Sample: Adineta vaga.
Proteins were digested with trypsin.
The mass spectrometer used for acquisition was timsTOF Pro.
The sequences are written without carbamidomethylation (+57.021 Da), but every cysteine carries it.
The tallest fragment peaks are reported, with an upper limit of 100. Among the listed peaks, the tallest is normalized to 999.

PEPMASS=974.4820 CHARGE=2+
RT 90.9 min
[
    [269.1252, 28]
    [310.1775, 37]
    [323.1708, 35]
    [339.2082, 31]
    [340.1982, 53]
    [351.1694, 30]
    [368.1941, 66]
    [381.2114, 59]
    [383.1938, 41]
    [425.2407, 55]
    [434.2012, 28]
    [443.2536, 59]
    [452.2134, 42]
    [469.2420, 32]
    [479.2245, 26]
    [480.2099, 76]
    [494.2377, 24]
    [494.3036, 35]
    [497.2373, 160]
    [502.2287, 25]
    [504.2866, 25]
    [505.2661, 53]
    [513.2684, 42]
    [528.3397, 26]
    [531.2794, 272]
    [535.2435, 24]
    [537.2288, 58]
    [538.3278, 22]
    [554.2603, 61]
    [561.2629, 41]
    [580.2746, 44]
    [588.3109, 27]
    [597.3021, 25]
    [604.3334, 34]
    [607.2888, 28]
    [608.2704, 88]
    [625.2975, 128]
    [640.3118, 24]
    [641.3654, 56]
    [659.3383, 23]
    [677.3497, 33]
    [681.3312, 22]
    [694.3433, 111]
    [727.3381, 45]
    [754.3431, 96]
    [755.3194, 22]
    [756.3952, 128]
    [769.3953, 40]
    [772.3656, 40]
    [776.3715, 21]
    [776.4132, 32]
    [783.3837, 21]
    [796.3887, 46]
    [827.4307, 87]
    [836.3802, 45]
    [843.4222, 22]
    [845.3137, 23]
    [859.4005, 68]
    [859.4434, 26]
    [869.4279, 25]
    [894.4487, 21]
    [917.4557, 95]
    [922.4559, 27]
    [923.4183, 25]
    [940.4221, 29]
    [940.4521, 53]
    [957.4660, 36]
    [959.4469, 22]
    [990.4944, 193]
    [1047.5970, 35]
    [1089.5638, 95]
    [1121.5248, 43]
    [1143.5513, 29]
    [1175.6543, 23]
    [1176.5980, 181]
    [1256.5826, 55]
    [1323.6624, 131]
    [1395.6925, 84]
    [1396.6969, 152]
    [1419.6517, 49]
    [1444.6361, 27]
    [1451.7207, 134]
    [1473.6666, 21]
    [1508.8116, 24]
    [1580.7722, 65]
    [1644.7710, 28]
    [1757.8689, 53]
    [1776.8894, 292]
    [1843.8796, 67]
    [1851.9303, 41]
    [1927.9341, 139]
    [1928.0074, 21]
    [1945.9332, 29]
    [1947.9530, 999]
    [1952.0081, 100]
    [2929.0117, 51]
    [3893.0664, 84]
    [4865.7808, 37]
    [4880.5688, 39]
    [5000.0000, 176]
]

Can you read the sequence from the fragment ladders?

The neutral mass is 1946.949 Da for the 2+ precursor at m/z 974.4820.

y ladder, starting at 19.018 for water plus a proton, read from the C-terminus:
y2 310.1775: +291.1597 = maybe K + Y; order not shown
y3 381.2114: +71.0339 = A
y4 494.3036: +113.0922 = L/I
y5 641.3654: +147.0618 = F
y6 756.3952: +115.0298 = D
y7 827.4307: +71.0355 = A
y8 990.4944: +163.0637 = Y
y9 1089.5638: +99.0694 = V
y10 1176.5980: +87.0342 = S
y11 1323.6624: +147.0644 = F
y? 1451.7207: +128.0583 = maybe Q, or A + G; order not shown
y? 1580.7722: +129.0515 = E
y? 1776.8894: +196.1172 = maybe P + V; order not shown
From the last y ion up to MH+: 171.07 = maybe G + N; order not shown

b series, N-terminal end first, starting from the mass of a proton (1.007):
b? 269.1252: +268.1179 = maybe H + M; order not shown
b? 368.1941: +99.0689 = V
b? 497.2373: +129.0432 = E
b? 554.2603: +57.0230 = G
b? 625.2975: +71.0372 = A
b? 772.3656: +147.0681 = F
b? 859.4005: +87.0349 = S
b? 1121.5248: +262.1243 = maybe V + Y; order not shown

Across the two ladders, b 269.1252 to the complement of y 1776.8894: 97.05 = P

The steps fix [gap 171.07]PVEGAFSVYADFLA[gap 291.1597], where a mass stands for residues that they leave open. Each L may be isoleucine.

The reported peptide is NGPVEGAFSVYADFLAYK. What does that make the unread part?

The gap of 171.07 is NG, calculated 171.064.
The gap of 291.1597 is YK, calculated 291.158.
Total: 1946.941 Da calculated, 1946.949 Da from the precursor.

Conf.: firm, 99%
Peak labels: prec at 1947.9530 | y16 at 1776.8894 | y8 at 990.4944 | y10 at 1176.5980 | b5 at 497.2373 | y13 at 1451.7207 | y11 at 1323.6624 | y6 at 756.3952 | b7 at 625.2975 | b8-H2O at 754.3431 | y17^2+ at 917.4557 | y9 at 1089.5638 | b7-NH3 at 608.2704 | y7 at 827.4307 | b5-NH3 at 480.2099 | b9 at 859.4005 | b4 at 368.1941 | y14 at 1580.7722 | b6 at 554.2603 | y3 at 381.2114 | b6-NH3 at 537.2288 | y5 at 641.3654 | a4 at 340.1982 | b10-H2O at 940.4521 | b11 at 1121.5248 | int GPVE at 383.1938 | b8 at 772.3656 | y2 at 310.1775 | y4 at 494.3036 | a5 at 469.2420 | b4-NH3 at 351.1694 | b7-H2O at 607.2888 | b3 at 269.1252 | b5-H2O at 479.2245 | a7 at 597.3021